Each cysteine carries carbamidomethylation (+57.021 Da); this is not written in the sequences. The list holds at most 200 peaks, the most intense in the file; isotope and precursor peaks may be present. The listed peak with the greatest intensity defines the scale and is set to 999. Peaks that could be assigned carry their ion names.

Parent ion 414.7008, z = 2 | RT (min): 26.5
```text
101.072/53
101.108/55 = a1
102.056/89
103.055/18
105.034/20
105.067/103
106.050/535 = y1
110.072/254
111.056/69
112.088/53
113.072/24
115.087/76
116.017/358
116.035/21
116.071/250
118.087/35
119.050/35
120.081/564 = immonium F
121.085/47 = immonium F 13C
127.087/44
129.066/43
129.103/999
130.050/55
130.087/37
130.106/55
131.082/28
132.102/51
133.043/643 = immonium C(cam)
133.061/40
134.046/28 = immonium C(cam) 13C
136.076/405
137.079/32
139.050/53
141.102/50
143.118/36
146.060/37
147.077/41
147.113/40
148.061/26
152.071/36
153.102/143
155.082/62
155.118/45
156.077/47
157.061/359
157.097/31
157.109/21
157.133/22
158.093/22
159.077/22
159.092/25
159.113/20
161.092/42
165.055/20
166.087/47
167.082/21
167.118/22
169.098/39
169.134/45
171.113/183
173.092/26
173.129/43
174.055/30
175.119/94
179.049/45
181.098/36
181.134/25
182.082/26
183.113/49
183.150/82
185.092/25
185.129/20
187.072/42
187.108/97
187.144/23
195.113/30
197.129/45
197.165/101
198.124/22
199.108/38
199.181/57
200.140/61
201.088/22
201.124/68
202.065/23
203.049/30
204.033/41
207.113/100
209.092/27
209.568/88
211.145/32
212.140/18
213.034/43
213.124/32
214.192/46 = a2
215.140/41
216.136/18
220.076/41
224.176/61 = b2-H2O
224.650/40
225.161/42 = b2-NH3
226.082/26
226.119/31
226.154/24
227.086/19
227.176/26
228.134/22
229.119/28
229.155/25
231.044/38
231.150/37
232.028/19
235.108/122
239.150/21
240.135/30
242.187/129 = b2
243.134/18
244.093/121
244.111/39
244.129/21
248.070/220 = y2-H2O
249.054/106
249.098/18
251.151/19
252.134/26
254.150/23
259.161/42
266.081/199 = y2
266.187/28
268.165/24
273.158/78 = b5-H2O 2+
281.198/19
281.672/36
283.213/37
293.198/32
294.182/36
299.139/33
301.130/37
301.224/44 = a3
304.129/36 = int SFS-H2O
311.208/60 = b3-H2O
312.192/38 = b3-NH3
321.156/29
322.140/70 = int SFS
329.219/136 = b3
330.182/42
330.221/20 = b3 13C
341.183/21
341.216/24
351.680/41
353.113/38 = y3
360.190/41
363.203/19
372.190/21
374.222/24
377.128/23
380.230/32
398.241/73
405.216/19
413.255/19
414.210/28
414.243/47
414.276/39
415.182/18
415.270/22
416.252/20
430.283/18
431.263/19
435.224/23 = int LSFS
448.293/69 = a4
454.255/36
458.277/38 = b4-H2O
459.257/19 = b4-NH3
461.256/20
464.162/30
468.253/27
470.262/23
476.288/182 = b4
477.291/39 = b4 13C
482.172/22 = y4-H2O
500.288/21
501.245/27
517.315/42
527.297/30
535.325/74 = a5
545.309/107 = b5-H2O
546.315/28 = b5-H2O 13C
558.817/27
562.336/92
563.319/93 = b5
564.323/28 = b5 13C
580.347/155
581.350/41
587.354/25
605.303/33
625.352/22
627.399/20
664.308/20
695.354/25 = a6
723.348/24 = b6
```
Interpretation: KLSFSCS, probability 99%
Mods: only the fixed ones
Elemental formula: C35H57N9O12S
Error: +2.8 ppm
Residues whose order the peaks leave open: K1-L2

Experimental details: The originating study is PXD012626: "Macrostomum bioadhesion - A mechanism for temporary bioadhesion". Sample from Macrostomum lignano. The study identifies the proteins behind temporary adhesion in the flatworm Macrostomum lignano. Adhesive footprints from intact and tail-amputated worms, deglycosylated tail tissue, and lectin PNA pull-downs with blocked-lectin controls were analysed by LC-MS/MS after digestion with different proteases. Sample details: strain: DV1; material: tail tissue; extract: deglycosylated. The sample was digested using Lys-N. The mass spectrometer used was Q Exactive, with HCD as the fragmentation method.